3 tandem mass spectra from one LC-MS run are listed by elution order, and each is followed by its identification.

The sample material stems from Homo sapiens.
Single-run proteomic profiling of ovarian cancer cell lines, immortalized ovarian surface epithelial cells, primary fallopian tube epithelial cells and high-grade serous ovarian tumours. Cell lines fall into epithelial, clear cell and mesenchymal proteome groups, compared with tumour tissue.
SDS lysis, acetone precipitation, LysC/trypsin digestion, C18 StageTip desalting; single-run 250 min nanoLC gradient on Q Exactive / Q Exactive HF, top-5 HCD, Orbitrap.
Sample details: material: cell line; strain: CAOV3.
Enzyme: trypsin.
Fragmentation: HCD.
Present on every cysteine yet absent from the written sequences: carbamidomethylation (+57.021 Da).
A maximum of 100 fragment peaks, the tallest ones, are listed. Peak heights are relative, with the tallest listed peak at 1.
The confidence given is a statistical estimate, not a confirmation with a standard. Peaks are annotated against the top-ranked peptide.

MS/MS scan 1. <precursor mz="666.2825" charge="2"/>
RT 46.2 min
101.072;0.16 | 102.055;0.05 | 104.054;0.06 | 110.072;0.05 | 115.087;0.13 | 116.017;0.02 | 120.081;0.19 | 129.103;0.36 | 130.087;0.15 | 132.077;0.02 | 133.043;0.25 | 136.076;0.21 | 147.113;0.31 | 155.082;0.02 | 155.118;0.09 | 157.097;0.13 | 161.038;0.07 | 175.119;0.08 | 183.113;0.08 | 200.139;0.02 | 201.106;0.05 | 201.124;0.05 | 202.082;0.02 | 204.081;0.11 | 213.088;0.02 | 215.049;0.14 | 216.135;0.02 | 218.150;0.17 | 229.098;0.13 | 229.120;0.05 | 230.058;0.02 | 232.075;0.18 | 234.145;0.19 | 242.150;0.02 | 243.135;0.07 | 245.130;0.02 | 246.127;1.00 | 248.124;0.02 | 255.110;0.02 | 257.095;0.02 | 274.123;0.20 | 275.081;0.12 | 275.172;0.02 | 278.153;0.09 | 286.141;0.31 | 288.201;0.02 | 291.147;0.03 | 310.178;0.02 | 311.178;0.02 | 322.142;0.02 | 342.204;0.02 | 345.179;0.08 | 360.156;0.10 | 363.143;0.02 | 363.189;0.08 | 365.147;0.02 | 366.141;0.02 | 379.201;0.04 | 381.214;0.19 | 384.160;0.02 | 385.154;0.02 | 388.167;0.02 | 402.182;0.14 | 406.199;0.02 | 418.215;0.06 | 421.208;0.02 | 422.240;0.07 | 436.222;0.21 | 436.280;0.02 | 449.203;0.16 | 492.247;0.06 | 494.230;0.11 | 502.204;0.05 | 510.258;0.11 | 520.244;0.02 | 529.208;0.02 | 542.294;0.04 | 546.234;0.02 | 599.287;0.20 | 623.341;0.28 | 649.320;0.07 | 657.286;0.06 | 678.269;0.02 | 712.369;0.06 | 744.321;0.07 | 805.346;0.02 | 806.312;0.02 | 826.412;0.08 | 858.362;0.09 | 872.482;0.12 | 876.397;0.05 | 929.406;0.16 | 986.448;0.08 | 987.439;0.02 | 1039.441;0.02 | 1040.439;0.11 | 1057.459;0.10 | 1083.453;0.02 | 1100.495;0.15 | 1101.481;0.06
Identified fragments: 147.113: y1+; 234.145: y2+; 363.189: y3+; 494.230: y4+; 657.286: y5+; 744.321: y6+; 858.362: y7+; 929.406: y8+; 1057.459: y9+; 274.123: b2+; 402.182: b3+; 129.103: y1-H2O+; 130.087: y1-NH3+; 216.135: y2-H2O+; 345.179: y3-H2O+; 1039.441: y9-H2O+; 1040.439: y9-NH3+; 385.154: b3-NH3+; 133.043: a1+; 246.127: a2+; 365.147: int. NSY; 101.072: Q immonium; 102.055: E immonium; 104.054: M immonium; 136.076: Y immonium
Candidates: {"CLQANSYMESK via the M+1 peak": "90%", "ACNCNLYGTMK": "5%"}
Residues the ladder does not order: C1-L2

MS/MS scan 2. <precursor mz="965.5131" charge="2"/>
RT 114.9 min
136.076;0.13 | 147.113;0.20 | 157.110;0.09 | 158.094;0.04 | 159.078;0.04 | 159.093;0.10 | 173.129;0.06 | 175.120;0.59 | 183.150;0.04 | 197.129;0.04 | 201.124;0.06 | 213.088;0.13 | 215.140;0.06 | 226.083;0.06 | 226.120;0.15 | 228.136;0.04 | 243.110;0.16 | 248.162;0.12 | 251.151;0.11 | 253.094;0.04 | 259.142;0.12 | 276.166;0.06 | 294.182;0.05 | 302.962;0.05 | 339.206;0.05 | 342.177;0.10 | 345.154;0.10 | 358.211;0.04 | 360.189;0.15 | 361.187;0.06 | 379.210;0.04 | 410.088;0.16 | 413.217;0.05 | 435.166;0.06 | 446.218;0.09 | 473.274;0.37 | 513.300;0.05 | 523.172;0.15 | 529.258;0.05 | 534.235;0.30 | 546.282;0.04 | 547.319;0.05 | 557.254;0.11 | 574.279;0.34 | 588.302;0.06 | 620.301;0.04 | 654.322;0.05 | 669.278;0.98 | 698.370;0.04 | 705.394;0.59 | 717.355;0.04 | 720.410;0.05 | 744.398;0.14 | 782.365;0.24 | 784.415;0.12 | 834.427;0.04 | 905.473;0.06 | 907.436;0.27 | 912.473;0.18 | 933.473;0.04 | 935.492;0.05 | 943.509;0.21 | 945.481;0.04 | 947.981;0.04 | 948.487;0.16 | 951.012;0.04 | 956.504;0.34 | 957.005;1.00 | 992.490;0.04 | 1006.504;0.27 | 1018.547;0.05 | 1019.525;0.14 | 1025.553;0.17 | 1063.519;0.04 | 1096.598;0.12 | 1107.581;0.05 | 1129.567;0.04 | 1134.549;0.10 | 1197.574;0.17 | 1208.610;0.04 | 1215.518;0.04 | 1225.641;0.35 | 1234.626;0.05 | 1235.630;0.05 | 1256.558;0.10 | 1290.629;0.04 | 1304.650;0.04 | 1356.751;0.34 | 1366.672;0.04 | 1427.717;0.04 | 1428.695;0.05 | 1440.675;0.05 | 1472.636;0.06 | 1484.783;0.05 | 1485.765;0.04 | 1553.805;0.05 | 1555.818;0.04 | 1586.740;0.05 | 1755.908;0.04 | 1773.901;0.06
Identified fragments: 175.120: y1+; 276.166: y2+; 547.319: y5+; 705.394: y7+; 834.427: y8+; 905.473: y9+; 1018.547: y10+; 1356.751: y13+; 1484.783: y14+; 1773.901: y17+; 446.218: b4+; 574.279: b5+; 784.415: b7+; 912.473: b8+; 1025.553: b9+; 1096.598: b10+; 1225.641: b11+; 1553.805: b15+; 1755.908: b17+; 157.110: y1-H2O+; 158.094: y1-NH3+; 259.142: y2-NH3+; 360.189: y3-NH3+; 473.274: y4-NH3+; 1129.567: y11-NH3+; 557.254: b5-NH3+; 1208.610: b11-NH3+; 1366.672: b13-NH3+; 546.282: a5+; 956.504: p-H2O++; 957.005: p-NH3++; 159.078: int. AS; 197.129: int. IT-H2O; 215.140: int. IT; 226.120: int. QP
Candidates: {"RASMQPIQIAEGTGITTR": "99%"}
Precursor mass error: +0.8 ppm; Residues the ladder does not order: A2-M4, P6-I7, G12-T13, G14-I15

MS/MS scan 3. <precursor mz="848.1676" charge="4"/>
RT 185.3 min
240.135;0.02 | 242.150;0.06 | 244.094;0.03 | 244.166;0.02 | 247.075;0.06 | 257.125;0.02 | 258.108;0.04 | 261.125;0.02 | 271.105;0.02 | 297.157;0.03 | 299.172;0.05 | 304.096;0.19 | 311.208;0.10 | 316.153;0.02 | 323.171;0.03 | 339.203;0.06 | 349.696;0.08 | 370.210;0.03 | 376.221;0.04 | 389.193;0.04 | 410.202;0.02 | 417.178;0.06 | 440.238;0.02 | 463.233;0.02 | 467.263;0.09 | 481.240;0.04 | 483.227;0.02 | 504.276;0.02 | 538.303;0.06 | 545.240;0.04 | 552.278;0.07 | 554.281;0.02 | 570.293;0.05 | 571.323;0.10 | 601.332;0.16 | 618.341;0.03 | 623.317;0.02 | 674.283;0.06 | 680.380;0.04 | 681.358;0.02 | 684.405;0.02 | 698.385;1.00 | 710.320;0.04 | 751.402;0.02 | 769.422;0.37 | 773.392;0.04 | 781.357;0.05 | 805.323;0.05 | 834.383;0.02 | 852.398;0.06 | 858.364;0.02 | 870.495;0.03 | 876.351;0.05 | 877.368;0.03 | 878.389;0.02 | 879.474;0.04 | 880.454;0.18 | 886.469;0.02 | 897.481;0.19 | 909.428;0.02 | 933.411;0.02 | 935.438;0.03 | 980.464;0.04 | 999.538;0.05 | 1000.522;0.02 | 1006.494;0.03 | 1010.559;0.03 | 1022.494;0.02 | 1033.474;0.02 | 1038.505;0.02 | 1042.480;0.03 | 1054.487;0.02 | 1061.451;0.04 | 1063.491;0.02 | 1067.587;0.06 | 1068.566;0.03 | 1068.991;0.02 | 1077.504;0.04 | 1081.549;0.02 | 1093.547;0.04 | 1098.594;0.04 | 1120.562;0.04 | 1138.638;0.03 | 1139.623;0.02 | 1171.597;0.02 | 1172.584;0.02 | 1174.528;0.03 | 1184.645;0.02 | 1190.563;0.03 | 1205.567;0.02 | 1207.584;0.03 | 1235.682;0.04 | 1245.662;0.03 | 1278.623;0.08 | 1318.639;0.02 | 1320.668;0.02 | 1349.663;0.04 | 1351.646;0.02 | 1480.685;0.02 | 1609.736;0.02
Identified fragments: 376.221: y4+; 504.276: y5+; 601.332: y6+; 698.385: y7+; 349.696: y7++; 769.422: y8+; 897.481: y9+; 1010.559: y10+; 1067.587: y11+; 1235.682: y13+; 618.341: y13++; 247.075: b2+; 304.096: b3+; 417.178: b4+; 545.240: b5+; 674.283: b6+; 805.323: b7+; 1061.451: b10+; 1174.528: b11+; 680.380: y7-H2O+; 681.358: y7-NH3+; 879.474: y9-H2O+; 880.454: y9-NH3+; 440.238: y9-H2O++; 1349.663: y29-NH3++; 240.135: int. AAP; 242.150: int. LQ; 257.125: int. AGQ; 258.108: int. QE; 297.157: int. QAP; 299.172: int. GLQ; 323.171: int. PPQ; 339.203: int. PAGI; 370.210: int. QLQ; 410.202: int. PPQS; 467.263: int. PAGIQ; 481.240: int. PPQSA; 538.303: int. PAGIQA; 552.278: int. PPQSAA
Candidates: {"DMGLQEMAGQLQAATHQGSGAAPAGIQAPPQSAAK via the M+1 peak": "90%"}
Residues the ladder does not order: D1-M2, A8-Q10, Q12-A22, P23-A24, S32-K35